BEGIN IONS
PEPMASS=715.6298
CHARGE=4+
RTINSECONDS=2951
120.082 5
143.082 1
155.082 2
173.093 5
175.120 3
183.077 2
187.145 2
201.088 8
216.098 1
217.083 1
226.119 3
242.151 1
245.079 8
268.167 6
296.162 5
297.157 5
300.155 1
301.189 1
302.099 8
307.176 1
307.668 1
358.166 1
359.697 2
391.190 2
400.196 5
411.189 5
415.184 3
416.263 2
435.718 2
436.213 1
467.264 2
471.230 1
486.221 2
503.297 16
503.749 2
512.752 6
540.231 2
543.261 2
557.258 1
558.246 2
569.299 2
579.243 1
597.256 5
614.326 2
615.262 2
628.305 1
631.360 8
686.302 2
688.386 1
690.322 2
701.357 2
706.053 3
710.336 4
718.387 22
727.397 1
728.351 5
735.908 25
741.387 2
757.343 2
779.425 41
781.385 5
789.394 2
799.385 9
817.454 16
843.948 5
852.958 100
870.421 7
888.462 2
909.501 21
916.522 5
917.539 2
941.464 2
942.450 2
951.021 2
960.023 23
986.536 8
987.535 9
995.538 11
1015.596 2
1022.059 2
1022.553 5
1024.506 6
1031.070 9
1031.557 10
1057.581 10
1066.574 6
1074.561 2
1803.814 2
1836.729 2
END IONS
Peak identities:
175.120  y1 +R
416.263  y3 +QL
503.297  y4 +S
631.360  y5 +Q
718.387  y6 +S
359.697  y6^2
817.454  y7 +V
916.522  y8 +V
1015.596  y9 +V
735.908  y13^2
779.425  y14^2 +S
852.958  y15^2 +F
909.501  y16^2 +I
960.023  y17^2 +T
995.538  y18^2 +A
1031.070  y19^2 +A
1066.574  y20^2 +A
201.088  b2 +EA
558.246  b5 +IDE
615.262  b6 +G
728.351  b7 +I
799.385  b8 +A
870.421  b9 +A
941.464  b10 +A
614.326  y5-NH3
307.176  y5-H2O^2
307.668  y5-NH3^2
701.357  y6-NH3
727.397  y13-NH3^2
843.948  y15-H2O^2
951.021  y17-H2O^2
986.536  y18-H2O^2
1022.059  y19-H2O^2
1022.553  y19-NH3^2
1057.581  y20-H2O^2
183.077  b2-H2O
296.162  b3-H2O
411.189  b4-H2O
540.231  b5-H2O
597.256  b6-H2O
710.336  b7-H2O
781.385  b8-H2O
1024.506  b11-H2O
173.093  a2
143.082  AA internal
216.098  SQ internal
217.083  DE-CO internal
242.151  QL internal
245.079  DE internal
300.155  AID internal
302.099  DEG internal
415.184  IDEG internal
120.082  imm F
Proposed sequence: EAIDEGIAAATIFSPSRDVVVSQSQLR, high
PTMs: none | Calculated mass: 2858.4774 Da | Precursor error: +4.4 ppm | Share of listed intensity explained: 84% | Source protein: Cytosolic 5'-nucleotidase 1A (NT5C1A, Q9BXI3) | Protein positions: 181-207 | Organism: Homo sapiens

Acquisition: Biological source: Homo sapiens. The proteins were cleaved with trypsin. Precursor fragmentation: HCD.